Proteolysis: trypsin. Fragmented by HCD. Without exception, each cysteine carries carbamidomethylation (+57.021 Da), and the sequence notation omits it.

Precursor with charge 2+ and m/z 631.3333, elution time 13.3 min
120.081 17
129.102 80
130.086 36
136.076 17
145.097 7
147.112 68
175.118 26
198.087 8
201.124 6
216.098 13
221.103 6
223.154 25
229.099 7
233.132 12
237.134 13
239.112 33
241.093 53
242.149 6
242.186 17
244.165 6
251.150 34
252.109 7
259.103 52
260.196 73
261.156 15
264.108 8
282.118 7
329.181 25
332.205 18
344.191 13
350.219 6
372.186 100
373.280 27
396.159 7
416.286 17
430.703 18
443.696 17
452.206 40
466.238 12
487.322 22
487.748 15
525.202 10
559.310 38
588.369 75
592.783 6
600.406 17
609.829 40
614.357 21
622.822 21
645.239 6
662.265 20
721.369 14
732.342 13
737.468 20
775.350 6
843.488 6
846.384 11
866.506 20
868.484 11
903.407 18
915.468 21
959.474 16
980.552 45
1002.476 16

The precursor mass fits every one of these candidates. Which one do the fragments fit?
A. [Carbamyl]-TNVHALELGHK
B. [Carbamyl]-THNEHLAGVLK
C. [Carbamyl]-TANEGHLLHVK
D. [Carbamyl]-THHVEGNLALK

B = [Carbamyl]-THNEHLAGVLK.

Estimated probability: 0.99
Peak labels: y1-H2O 129.102, y1-NH3 130.086, y1 147.112, internal LAG 242.149, y2-H2O 242.186, y5 2+ 244.165, y2 260.196, b2-H2O 264.108, b2 282.118, b3 396.159, y4 416.286, b8-NH3 2+ 443.696, b8 2+ 452.206, y5 487.322, b4 525.202, y10 2+ 559.310, y6 600.406, parent-NH3 2+ 622.822, b5-NH3 645.239, b5 662.265, y7 737.468, b6 775.350, b7 846.384, y8 866.506, b8 903.407, y9 980.552, b9 1002.476